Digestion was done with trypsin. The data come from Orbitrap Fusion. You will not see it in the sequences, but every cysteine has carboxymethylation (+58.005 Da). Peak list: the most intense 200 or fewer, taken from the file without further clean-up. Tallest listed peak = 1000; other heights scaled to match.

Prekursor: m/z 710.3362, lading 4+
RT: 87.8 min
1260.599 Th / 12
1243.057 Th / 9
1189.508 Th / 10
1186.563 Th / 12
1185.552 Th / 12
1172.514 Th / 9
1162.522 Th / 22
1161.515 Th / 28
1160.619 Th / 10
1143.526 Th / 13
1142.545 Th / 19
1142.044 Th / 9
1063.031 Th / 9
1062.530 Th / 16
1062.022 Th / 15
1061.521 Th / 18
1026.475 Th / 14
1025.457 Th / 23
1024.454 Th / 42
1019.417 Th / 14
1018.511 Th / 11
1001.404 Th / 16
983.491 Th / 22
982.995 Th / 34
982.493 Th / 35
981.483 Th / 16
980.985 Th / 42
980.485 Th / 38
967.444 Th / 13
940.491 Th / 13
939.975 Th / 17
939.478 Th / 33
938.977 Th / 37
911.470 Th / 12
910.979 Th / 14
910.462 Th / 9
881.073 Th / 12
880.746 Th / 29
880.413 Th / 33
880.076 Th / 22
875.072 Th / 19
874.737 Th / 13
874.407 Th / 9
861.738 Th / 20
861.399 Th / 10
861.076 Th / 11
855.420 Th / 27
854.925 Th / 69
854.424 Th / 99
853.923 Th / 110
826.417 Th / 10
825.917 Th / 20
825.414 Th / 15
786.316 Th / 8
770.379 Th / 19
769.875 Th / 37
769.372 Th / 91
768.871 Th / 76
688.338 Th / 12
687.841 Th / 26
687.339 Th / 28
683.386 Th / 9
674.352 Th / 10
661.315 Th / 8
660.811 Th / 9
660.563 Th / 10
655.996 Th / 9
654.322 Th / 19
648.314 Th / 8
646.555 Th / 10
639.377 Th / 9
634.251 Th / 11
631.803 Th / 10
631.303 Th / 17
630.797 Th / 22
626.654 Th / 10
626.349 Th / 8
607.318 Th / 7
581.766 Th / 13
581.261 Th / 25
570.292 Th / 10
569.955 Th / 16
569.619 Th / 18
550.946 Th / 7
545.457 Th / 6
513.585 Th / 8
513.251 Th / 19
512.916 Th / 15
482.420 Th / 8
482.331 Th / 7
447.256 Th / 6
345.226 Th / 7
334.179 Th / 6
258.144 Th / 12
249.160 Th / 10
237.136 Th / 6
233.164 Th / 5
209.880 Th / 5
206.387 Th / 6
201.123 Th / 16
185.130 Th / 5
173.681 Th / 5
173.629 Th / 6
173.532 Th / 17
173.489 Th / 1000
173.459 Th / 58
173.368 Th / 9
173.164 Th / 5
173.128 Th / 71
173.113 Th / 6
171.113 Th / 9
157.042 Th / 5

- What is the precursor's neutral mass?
  2837.316 Da, calculated as (m/z − 1.00728) × 4.

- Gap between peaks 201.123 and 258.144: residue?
  Gap 57.021: glycine (G), residue mass 57.021.

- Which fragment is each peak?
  {"634.251": "y4", "967.444": "y7", "1024.454": "y8", "1161.515": "y9", "581.261": "y9²⁺", "1260.599": "y10", "630.797": "y10²⁺", "687.339": "y11²⁺", "768.871": "y12²⁺", "512.916": "y12³⁺", "825.414": "y13²⁺", "853.923": "y14²⁺", "569.619": "y14³⁺", "910.462": "y15²⁺", "607.318": "y15³⁺", "938.977": "y16²⁺", "982.493": "y17²⁺", "1061.521": "y19²⁺", "1142.044": "y20²⁺", "1185.552": "y21²⁺", "861.076": "y23³⁺", "880.076": "y24³⁺", "201.123": "b2", "258.144": "b3", "1019.417": "b11", "1189.508": "b13", "786.316": "b8-H2O", "1001.404": "b11-H2O", "173.128": "a2", "334.179": "internal GLY", "513.251": "y12³⁺ iso1", "513.585": "y12³⁺ iso2", "569.955": "y14³⁺ iso1", "570.292": "y14³⁺ iso2", "581.766": "y9²⁺ iso1", "631.303": "y10²⁺ iso1", "631.803": "y10²⁺ iso2", "687.841": "y11²⁺ iso1", "688.338": "y11²⁺ iso2", "769.372": "y12²⁺ iso1", "769.875": "y12²⁺ iso2", "770.379": "y12²⁺ iso3", "825.917": "y13²⁺ iso1", "826.417": "y13²⁺ iso2", "854.424": "y14²⁺ iso1", "854.925": "y14²⁺ iso2", "855.420": "y14²⁺ iso3", "880.413": "y24³⁺ iso1", "880.746": "y24³⁺ iso2", "881.073": "y24³⁺ iso3", "939.478": "y16²⁺ iso1", "939.975": "y16²⁺ iso2", "982.995": "y17²⁺ iso1", "983.491": "y17²⁺ iso2", "1025.457": "y8 iso1", "1062.022": "y19²⁺ iso1", "1062.530": "y19²⁺ iso2", "1063.031": "y19²⁺ iso3", "1142.545": "y20²⁺ iso1", "1162.522": "y9 iso1"}

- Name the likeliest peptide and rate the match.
  1. SLGPNSCSASGLGLYIVHGPHVYCYK, very high, 99%

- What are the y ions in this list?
  y4, y7, y8, y9, y10, y11, y12, y13, y14, y15, y16, y17, y19, y20, y21, y23 and y24.

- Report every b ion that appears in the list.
  b2, b3, b11 and b13.

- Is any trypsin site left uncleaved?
  The peptide contains none.

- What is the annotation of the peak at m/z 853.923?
  m/z 853.923: y14²⁺, the last 14 residues (GLYIVHGPHVYCYK), charge 2+.